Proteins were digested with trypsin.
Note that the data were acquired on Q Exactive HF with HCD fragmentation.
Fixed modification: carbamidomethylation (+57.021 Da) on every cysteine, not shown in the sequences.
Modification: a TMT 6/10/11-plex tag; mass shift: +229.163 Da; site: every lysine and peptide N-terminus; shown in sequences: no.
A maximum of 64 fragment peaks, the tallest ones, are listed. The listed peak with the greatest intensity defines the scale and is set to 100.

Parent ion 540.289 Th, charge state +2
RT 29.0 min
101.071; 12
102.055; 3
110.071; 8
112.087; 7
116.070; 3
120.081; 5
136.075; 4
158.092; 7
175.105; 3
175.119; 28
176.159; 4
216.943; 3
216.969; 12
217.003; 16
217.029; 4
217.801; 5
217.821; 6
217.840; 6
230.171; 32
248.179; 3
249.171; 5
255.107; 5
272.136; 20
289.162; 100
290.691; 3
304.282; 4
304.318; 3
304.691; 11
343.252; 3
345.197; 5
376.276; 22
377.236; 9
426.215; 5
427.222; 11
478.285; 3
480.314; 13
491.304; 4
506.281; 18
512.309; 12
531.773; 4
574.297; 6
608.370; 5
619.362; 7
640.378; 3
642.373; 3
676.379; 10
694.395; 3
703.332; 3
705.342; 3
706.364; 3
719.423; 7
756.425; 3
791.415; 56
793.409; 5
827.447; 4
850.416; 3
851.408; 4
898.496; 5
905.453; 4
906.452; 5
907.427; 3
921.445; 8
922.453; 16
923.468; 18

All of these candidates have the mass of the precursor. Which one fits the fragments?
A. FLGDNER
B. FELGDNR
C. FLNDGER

(B)
Matching b and y ions: 4 for A, 10 for B and 4 for C.

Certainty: high, 99%
Fragment assignments: immonium E = 102.055; immonium R-NH3 = 112.087; immonium F = 120.081; y1-NH3 = 158.092; y1 = 175.119; whole tag = 230.171; y2-NH3 = 272.136; y2 = 289.162; b1 = 377.236; a2 = 478.285; b2 = 506.281; prec-NH3++ = 531.773; y5 = 574.297; b3 = 619.362; b4 = 676.379; y6 = 703.332; b5 = 791.415; b6 = 905.453